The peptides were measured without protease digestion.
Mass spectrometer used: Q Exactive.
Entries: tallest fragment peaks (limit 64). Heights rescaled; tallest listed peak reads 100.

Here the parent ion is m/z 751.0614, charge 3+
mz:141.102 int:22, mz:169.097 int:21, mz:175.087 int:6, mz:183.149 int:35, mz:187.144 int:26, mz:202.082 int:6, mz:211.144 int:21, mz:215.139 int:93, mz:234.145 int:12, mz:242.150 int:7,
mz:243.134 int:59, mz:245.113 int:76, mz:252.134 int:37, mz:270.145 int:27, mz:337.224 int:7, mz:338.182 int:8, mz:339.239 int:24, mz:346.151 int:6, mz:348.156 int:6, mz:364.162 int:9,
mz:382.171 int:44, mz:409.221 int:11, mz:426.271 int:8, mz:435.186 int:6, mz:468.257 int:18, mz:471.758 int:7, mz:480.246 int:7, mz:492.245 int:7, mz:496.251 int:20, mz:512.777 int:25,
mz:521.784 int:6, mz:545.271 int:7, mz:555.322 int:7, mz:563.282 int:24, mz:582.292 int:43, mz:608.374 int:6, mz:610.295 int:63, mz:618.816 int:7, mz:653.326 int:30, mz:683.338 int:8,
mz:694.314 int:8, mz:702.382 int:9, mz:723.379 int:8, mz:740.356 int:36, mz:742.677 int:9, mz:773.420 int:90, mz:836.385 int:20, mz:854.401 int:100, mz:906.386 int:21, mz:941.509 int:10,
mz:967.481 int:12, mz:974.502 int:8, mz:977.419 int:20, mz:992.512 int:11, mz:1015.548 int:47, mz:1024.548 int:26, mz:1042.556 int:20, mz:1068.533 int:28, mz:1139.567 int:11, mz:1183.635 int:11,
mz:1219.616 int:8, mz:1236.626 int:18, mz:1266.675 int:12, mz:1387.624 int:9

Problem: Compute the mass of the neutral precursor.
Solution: 2250.162 Da, from (m/z − 1.00728) × 3.

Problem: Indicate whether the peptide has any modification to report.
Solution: No reportable modification.

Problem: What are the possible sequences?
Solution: LEPIKSFEAPATINSASLHPE (99%)

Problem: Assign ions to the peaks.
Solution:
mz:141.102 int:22 [internal AP-CO], mz:169.097 int:21 [internal AP], mz:175.087 int:6 [?], mz:183.149 int:35 [internal PI-CO], mz:187.144 int:26 [?], mz:202.082 int:6 [internal NS], mz:211.144 int:21 [internal PI], mz:215.139 int:93 [a2], mz:234.145 int:12 [?], mz:242.150 int:7 [?],
mz:243.134 int:59 [b2], mz:245.113 int:76 [y2], mz:252.134 int:37 [internal PAT-H2O], mz:270.145 int:27 [internal PAT], mz:337.224 int:7 [?], mz:338.182 int:8 [internal SLH], mz:339.239 int:24 [internal PIK], mz:346.151 int:6 [?], mz:348.156 int:6 [internal FEA], mz:364.162 int:9 [y3-H2O],
mz:382.171 int:44 [y3], mz:409.221 int:11 [internal ASLH], mz:426.271 int:8 [internal PIKS], mz:435.186 int:6 [internal SFEA], mz:468.257 int:18 [?], mz:471.758 int:7 [?], mz:480.246 int:7 [?], mz:492.245 int:7 [internal KSFE], mz:496.251 int:20 [?], mz:512.777 int:25 [?],
mz:521.784 int:6 [?], mz:545.271 int:7 [?], mz:555.322 int:7 [?], mz:563.282 int:24 [?], mz:582.292 int:43 [y5], mz:608.374 int:6 [?], mz:610.295 int:63 [y12-NH3++], mz:618.816 int:7 [y12++], mz:653.326 int:30 [y6], mz:683.338 int:8 [?],
mz:694.314 int:8 [?], mz:702.382 int:9 [internal PIKSFE], mz:723.379 int:8 [?], mz:740.356 int:36 [y7], mz:742.677 int:9 [?], mz:773.420 int:90 [?], mz:836.385 int:20 [y8-H2O], mz:854.401 int:100 [y8], mz:906.386 int:21 [?], mz:941.509 int:10 [?],
mz:967.481 int:12 [y9], mz:974.502 int:8 [?], mz:977.419 int:20 [?], mz:992.512 int:11 [?], mz:1015.548 int:47 [b9], mz:1024.548 int:26 [?], mz:1042.556 int:20 [?], mz:1068.533 int:28 [y10], mz:1139.567 int:11 [y11], mz:1183.635 int:11 [b11],
mz:1219.616 int:8 [?], mz:1236.626 int:18 [y12], mz:1266.675 int:12 [b12-H2O], mz:1387.624 int:9 [?]

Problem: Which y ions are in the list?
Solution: y2, y3, y5, y6, y7, y8, y9, y10, y11 and y12.

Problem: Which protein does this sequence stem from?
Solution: Serine-threonine kinase receptor-associated protein (Strap, Q9Z1Z2, Mus musculus), residues 214 to 234.

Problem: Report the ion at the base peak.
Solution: Assignment for m/z 854.401: y8, i.e. the last 8 residues (NSASLHPE), charge 1+.

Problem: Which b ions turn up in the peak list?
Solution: b2, b9 and b11.